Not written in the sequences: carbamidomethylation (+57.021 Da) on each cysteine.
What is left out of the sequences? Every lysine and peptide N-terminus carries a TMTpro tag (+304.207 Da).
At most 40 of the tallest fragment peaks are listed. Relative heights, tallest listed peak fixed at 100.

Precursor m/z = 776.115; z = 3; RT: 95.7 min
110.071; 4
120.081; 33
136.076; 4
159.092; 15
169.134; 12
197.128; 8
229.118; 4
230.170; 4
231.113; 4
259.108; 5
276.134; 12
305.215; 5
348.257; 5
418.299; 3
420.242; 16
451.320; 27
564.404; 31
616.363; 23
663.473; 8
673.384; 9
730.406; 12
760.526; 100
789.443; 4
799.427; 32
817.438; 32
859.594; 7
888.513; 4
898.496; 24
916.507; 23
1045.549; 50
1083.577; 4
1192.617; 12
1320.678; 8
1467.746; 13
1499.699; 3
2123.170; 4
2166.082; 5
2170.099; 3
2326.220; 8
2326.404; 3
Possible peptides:
  DPVGGSVEFQFVPVLK, firm
Formula: C97[13C]14H174N20[15N]4O29
Monoisotopic mass: 2325.3230 Da
Share of listed intensity explained: 87%
Bonds covered: 14 of 15
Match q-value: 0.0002
Order not shown by the fragments: P2-V3
Peak annotations: 760.526: y4, 1045.549: b8, 120.081: imm. F, 799.427: b6-H2O, 817.438: b6, 564.404: y2, 451.320: y1, 898.496: b7-H2O, 916.507: b7, 616.363: b3, 420.242: b1, 1467.746: b11, 730.406: b5, 1192.617: b9, 276.134: internal-FQ, 169.134: internal-PV-CO, 673.384: b4, 197.128: internal-PV, 663.473: y3, 1320.678: b10, 859.594: y5, 305.215: tag ion, 789.443: a6, 888.513: a7, 229.118: internal-VE

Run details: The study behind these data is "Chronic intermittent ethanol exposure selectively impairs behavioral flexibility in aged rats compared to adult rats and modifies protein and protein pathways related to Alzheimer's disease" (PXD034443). Sample origin: Rattus norvegicus. Sample details: material: hippocampus; time: aged (70 weeks old at start); tmt mix: ethanol gavage and water gavage rats; fraction: 8. Protease: trypsin. The instrument in this experiment was Q Exactive HF.